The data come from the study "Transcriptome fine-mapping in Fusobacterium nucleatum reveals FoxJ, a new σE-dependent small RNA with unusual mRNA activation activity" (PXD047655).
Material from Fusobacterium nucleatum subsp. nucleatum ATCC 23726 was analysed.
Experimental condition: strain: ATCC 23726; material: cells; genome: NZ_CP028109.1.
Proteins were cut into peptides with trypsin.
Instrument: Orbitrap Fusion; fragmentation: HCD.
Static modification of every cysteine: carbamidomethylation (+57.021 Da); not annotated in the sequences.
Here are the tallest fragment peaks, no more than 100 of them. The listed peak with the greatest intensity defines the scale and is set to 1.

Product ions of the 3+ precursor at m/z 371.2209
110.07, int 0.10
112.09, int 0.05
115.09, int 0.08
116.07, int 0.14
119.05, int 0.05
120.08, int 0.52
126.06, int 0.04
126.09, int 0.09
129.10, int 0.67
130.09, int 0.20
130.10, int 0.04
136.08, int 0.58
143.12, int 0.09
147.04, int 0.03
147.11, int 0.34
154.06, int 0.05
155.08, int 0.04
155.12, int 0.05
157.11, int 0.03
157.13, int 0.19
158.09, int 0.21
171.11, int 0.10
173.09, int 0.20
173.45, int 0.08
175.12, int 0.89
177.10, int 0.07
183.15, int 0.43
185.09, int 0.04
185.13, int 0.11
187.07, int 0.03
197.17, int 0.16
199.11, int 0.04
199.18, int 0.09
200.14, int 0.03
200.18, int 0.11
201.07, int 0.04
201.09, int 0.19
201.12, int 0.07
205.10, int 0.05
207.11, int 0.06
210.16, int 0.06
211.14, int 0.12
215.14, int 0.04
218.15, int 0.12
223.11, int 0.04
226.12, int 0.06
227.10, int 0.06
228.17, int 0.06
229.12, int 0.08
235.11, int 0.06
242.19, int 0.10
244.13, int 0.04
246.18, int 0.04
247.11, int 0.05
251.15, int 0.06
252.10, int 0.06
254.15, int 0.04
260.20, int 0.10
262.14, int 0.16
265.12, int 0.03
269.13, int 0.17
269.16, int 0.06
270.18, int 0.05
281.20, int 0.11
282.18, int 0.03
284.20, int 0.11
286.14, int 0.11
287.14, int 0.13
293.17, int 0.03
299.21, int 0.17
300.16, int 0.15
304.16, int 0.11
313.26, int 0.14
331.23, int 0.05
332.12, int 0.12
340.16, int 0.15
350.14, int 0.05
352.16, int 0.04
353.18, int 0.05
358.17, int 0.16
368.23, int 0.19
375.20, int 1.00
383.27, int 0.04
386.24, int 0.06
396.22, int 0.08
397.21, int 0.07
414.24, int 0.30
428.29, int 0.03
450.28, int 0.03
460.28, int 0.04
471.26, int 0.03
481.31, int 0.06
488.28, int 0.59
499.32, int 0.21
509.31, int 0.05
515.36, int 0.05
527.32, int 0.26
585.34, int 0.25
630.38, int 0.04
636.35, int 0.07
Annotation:
- imm R-NH3, 112.09
- y1-H2O, 157.11
- y1-NH3, 158.09
- y1, 175.12
- b4-NH3++, 199.11
- a2, 200.18
- b2-H2O, 210.16
- b2-NH3, 211.14
- b2, 228.17
- b3-H2O, 281.20
- b3-NH3, 282.18
- int VAD, 286.14
- y2-NH3, 287.14
- y5++, 293.17
- b3, 299.21
- int ADL, 300.16
- y2, 304.16
- y3-NH3, 358.17
- y3, 375.20
- a4, 386.24
- b4-H2O, 396.22
- b4-NH3, 397.21
- b4, 414.24
- y4-NH3, 471.26
- y4, 488.28
- a5, 499.32
- b5-H2O, 509.31
- b5, 527.32
- y5, 585.34
Call: KVADLPIAER - confident, 99%
PTMs: none | Monoisotopic mass: 1110.6397 Da | Precursor error: +1.0 ppm | From protein: Galactose/methyl galactoside import ATP-binding protein MglA (mglA, Q8REE1) | Position in protein: 140-149 | Measured neutral mass: 1110.641 Da | Residues whose order the peaks leave open: K1-V2